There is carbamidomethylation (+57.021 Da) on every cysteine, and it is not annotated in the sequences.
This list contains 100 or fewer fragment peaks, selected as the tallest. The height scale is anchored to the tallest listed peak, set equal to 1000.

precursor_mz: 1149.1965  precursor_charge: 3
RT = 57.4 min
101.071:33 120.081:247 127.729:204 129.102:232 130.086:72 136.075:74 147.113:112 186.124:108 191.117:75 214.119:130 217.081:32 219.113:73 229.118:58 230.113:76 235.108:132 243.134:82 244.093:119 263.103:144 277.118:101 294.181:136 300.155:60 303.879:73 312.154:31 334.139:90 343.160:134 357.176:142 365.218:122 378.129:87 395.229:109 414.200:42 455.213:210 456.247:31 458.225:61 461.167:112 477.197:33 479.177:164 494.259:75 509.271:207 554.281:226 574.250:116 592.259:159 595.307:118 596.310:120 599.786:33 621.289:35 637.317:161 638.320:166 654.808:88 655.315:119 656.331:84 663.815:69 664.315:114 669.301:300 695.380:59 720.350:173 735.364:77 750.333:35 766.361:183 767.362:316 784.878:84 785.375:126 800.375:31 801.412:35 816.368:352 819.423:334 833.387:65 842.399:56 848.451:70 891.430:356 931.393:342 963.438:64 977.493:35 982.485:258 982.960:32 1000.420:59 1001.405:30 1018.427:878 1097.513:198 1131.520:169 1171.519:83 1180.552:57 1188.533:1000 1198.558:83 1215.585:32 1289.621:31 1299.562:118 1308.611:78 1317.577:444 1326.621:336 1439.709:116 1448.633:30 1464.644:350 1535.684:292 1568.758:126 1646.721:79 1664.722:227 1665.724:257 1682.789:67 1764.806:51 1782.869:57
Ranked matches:
1. DFDTLKVYDTQLENVEAFEGLSDFCNTFK (99%)
Monoisotopic mass: 3444.5708 Da
Matched intensity: 80%
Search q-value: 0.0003
Protein: Dysferlin (DYSF, O75923)
Protein positions: 1498-1526
Protein's organism: Homo sapiens
Order taken from the database: D1-F2
Annotation:
101.071,Q immonium
120.081,F immonium
129.102,y1-H2O
130.086,y1-NH3
136.075,Y immonium
147.113,y1
186.124,int(NV-CO)
191.117,int(AF-CO)
214.119,int(NV)
217.081,int(DT)
219.113,int(AF)
229.118,int(VE)
230.113,int(TQ)
235.108,a2
243.134,int(LE)
244.093,int(EN)
263.103,b2
277.118,int(FE)
294.181,y2
300.155,int(VEA)
334.139,int(FEG)
343.160,int(ENV)
357.176,int(LEN)
378.129,b3
395.229,y3
414.200,int(NVEA)
456.247,int(LENV)
458.225,int(DTQL)
461.167,b4-H2O
477.197,int(EAFE)
479.177,b4
509.271,y4
574.250,b5-H2O
592.259,b5
599.786,b10++
654.808,b11-H2O++
655.315,b11-H2O++ isotope
663.815,b11++
669.301,y5
720.350,b6
784.878,b13++
785.375,b13++ isotope
801.412,b7-H2O
816.368,y6
819.423,b7
833.387,b14-NH3++
891.430,b15++
931.393,y7
982.485,b8
982.960,b17-NH3++
1000.420,y8-H2O
1001.405,y8-NH3
1018.427,y8
1097.513,b9
1131.520,y9
1171.519,y10-NH3
1180.552,b10-H2O
1188.533,y10
1198.558,b10
1299.562,y11-H2O
1308.611,b11-H2O
1317.577,y11
1326.621,b11
1439.709,b12
1464.644,y12
1535.684,y13
1568.758,b13
1646.721,y14-H2O
1664.722,y14
1665.724,y14 isotope
1682.789,b14

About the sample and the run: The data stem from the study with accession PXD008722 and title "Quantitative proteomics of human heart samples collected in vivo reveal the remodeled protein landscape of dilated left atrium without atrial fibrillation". The sample was prepared from Homo sapiens. Sample details: material: right atrium biopsy; clinical group: mitral valve regurgitation; fraction: 11. Protein digestion was performed with trypsin. MS/MS on Q Exactive, fragmentation by HCD.